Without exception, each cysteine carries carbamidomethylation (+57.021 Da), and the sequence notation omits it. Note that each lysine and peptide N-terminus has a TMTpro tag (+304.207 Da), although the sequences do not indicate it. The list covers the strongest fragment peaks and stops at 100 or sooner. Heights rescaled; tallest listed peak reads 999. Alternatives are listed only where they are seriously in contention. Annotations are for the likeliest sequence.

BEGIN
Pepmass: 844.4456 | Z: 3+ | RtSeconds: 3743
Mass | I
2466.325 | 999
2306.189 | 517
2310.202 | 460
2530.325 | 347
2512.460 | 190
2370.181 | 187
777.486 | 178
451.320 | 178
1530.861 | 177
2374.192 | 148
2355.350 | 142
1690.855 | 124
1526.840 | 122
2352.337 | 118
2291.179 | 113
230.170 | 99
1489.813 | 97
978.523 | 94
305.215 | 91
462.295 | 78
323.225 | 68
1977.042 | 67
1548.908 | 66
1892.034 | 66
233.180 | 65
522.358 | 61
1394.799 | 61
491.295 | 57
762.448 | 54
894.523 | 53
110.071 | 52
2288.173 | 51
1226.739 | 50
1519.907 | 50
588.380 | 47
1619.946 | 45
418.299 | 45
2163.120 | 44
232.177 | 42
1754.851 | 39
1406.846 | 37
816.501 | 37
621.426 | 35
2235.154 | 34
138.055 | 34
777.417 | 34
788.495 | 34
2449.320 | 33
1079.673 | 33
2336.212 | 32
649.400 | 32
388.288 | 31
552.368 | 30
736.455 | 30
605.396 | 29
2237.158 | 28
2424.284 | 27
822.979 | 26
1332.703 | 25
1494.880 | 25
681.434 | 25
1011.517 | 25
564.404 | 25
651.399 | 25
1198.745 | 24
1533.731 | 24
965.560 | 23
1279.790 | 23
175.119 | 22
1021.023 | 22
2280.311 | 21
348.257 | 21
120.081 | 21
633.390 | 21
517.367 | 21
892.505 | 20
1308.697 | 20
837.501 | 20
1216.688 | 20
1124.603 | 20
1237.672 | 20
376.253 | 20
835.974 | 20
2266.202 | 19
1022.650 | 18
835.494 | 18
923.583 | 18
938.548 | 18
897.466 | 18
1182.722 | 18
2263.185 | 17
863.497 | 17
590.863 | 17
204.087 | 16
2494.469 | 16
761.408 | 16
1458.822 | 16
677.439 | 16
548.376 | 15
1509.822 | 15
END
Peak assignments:
305.22  whole tag
451.32  y(1)
491.30  b(1)
552.37  y(2)
762.45  b(4)
777.42  y(10) 2+
777.49  y(4)
863.50  b(5)
892.51  y(5)
978.52  b(6)
1021.02  y(15) 2+
1489.81  y(10)-CH4SO
1690.86  b(12)-CH4SO
1754.85  b(12)
1977.04  y(15)-CH4SO
Ranking:
* WGTLTDCVVM[+15.9949]RDPQTK 0.90
PTMs: oxidation on M10; Chemical formula: C97[13C]14H181N25[15N]4O33S2; Calculated mass: 2530.3169 Da; Mass error: -0.8 ppm; Intensity explained: 16%; Observed mass: 2530.315 Da; Order taken from the database: G2-L4, C7-R11, P13-Q14

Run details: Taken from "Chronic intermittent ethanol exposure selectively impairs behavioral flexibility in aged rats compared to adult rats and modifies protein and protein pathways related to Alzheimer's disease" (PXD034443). Species: Rattus norvegicus. The sample: material: hippocampus; time: aged (70 weeks old at start); tmt mix: ethanol gavage and water gavage rats; fraction: 9. Cleaved with trypsin. Data were collected on Q Exactive HF.